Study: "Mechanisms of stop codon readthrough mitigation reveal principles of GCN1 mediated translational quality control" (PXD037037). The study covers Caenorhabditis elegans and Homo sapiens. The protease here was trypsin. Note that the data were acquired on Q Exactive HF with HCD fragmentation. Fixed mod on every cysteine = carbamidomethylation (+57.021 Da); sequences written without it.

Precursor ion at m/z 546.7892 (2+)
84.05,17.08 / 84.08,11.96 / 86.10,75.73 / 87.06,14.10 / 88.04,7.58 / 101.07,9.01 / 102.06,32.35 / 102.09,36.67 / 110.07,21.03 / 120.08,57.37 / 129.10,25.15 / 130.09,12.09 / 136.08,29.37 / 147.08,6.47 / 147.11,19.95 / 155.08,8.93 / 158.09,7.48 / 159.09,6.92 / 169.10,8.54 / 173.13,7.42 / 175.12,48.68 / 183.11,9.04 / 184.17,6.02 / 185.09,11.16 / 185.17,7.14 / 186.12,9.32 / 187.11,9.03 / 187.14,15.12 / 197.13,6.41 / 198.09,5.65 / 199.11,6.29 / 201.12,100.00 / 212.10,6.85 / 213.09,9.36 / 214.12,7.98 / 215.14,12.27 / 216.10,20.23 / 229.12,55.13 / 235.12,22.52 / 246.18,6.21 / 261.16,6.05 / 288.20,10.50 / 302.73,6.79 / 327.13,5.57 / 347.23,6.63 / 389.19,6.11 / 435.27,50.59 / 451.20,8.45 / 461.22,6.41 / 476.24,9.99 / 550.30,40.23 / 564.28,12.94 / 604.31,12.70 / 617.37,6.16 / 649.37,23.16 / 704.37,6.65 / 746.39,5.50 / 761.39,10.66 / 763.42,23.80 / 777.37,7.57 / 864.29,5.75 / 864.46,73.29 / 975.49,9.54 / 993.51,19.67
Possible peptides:
1) VETNVDFLR | very strong
Calculated monoisotopic mass: 1091.5611 Da
Error: +2.5 ppm
Cleavages seen: 8 of 8
Species: Caenorhabditis elegans
Residues the ladder does not order: none
Marked peaks: 175.12 y1, 288.20 y2, 435.27 y3, 550.30 y4, 649.37 y5, 763.42 y6, 864.46 y7, 993.51 y8, 229.12 b2, 158.09 y1-NH3, 746.39 y6-NH3, 975.49 y8-H2O, 201.12 a2, 186.12 internal NV-CO, 198.09 internal TN-H2O, 214.12 internal NV, 216.10 internal TN, 84.05 immonium E-H2O, 86.10 immonium L/I, 87.06 immonium N, 88.04 immonium D, 102.06 immonium E, 120.08 immonium F